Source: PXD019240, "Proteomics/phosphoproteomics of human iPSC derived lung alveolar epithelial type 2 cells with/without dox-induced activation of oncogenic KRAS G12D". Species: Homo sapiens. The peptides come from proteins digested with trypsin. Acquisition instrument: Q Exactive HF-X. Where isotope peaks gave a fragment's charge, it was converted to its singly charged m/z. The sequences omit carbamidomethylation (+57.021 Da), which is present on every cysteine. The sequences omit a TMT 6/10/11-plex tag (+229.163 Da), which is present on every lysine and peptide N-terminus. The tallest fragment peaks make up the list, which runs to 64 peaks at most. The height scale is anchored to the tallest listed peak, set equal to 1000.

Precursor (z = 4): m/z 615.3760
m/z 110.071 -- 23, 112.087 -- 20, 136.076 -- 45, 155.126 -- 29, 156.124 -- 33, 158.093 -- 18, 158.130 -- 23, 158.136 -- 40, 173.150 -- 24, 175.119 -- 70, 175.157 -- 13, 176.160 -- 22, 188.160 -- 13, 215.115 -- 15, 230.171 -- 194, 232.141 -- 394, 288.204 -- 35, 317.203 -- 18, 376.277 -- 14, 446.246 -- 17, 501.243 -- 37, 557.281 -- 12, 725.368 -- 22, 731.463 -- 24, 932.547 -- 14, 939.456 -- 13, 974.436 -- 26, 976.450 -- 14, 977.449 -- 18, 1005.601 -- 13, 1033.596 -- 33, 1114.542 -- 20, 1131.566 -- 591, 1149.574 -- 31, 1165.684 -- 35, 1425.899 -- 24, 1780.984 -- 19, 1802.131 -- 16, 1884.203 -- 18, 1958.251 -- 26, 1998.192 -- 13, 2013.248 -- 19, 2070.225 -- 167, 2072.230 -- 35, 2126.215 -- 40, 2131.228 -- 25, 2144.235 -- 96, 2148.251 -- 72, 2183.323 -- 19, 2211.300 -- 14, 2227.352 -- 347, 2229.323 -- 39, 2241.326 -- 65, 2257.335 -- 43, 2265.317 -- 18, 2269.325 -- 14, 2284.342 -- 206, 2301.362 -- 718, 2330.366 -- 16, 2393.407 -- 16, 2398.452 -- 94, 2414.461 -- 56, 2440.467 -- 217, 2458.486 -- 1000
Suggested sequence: SEEKTPIKKPGDGR (almost certain)
Monoisotopic mass: 2457.4726 Da | Error: +0.9 ppm | Explained intensity: 42% | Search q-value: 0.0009 | From protein: Double-stranded RNA-binding protein Staufen homolog 1 (STAU1, O95793) | Protein positions: 368-381 | Protein's organism: Homo sapiens
Explained peaks: 175.12 y1; 232.14 y2; 501.24 y5; 1425.90 y9; 1884.20 y11; 2013.25 y12; 317.20 b1; 446.25 b2; 932.55 b4; 1033.60 b5; 1958.25 b9; 2227.35 b12; 158.09 y1-17; 215.12 y2-17; 557.28 b3-18; 1005.60 a5; 2458.49 parent; 112.09 Imm-R-17; 230.17 cleaved tag